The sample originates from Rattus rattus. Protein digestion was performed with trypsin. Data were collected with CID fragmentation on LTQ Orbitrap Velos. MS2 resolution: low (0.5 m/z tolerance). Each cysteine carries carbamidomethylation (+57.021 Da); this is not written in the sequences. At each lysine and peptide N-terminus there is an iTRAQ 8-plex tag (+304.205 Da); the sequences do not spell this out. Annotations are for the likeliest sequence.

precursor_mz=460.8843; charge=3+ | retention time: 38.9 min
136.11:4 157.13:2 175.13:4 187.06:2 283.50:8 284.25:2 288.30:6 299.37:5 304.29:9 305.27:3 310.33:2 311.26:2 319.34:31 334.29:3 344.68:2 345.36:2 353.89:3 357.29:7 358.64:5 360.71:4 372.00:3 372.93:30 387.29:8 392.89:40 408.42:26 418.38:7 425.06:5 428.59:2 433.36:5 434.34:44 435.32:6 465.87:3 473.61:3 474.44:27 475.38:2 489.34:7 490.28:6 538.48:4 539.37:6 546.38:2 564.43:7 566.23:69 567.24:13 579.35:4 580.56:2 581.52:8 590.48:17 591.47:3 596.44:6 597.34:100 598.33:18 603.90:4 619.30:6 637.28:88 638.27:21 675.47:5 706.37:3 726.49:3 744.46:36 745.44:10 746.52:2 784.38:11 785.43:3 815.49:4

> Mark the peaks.
y1 +R 175.13
y2 +E 304.29
y4 +DM[+15.9949] 566.23
y4++ 283.50
y5 +A 637.28
y5++ 319.34
y6 +F 784.38
y6++ 392.89
y7++ +Y 474.44
b1 +E 434.34
b2 +Y 597.34
b3 +F 744.46
b3++ 372.93
b4 +A 815.49
b4++ 408.42
y1-H2O 157.13
b2-H2O 579.35
immonium Y 136.11
b1 13C 435.32
y4 13C 567.24
b2 13C 598.33
y5 13C 638.27
b3 13C 745.44
y6 13C 785.43

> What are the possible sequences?
EYFADM[+15.9949]ER
Estimated probability: 0.99

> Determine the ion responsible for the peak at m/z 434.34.
m/z 434.34 is labelled b1, which refers to the first residue (E), charge 1+.

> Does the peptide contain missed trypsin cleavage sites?
None were missed.

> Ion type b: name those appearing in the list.
b1, b2, b3 and b4.

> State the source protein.
DNA topoisomerase 2 (Top2b, A0A8I5Y7L4, Rattus norvegicus), residues 635 to 642 (other genes whose proteins hold it: 1).